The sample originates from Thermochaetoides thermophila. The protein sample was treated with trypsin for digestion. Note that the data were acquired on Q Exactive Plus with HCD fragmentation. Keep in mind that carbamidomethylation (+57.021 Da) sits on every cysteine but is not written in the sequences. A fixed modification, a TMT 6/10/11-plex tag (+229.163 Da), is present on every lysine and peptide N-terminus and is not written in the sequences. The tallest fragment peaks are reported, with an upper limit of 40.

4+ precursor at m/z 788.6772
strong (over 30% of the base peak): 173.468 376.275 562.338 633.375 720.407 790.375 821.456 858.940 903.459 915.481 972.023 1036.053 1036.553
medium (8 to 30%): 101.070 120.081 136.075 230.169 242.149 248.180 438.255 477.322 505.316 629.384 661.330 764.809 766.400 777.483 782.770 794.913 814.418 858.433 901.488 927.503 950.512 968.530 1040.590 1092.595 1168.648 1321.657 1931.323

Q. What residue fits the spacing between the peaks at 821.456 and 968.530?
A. Subtraction gives 147.074, which matches the residue mass of phenylalanine (F) (147.068).

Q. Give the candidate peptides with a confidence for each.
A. SDTQEIPPHSPIGQLIQLFTSAGEK (0.99)

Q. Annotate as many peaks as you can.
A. {"101.070": "imm. Q", "120.081": "imm. F", "230.169": "intact tag", "242.149": "int QL", "376.275": "y1", "505.316": "y2", "562.338": "y3", "633.375": "y4", "661.330": "b4", "720.407": "y5", "766.400": "b12^2", "790.375": "b5", "794.913": "b13^2", "821.456": "y6", "858.940": "b14^2", "903.459": "b6", "915.481": "b15^2", "950.512": "y7-H2O", "968.530": "y7", "972.023": "b16^2", "1036.053": "b17^2", "1036.553": "b17^2 13C", "1092.595": "b18^2", "1321.657": "b10"}

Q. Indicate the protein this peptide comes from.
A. Methyltransferase-like protein (CTHT_0004580, G0RXX0, Chaetomium thermophilum), residues 216 to 240.